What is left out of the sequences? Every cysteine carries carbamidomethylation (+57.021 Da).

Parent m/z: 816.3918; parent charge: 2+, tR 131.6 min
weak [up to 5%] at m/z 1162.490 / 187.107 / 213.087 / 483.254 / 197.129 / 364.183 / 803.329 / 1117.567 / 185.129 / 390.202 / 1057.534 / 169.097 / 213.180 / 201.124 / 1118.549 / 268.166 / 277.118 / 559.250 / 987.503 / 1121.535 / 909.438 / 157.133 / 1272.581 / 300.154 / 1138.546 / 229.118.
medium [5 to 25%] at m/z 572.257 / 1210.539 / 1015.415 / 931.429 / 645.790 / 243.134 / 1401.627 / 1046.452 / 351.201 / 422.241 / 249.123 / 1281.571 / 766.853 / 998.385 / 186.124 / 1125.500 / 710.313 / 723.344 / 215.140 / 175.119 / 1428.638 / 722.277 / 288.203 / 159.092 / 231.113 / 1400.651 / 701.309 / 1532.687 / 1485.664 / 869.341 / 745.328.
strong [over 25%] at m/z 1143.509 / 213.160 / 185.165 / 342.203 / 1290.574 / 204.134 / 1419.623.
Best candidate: unknown

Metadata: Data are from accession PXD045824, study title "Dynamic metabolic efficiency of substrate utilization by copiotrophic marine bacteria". The study's record names Alteromonas macleodii and Ruegeria pomeroyi DSS-3. Digestion: trypsin. Source instrument: Orbitrap Fusion.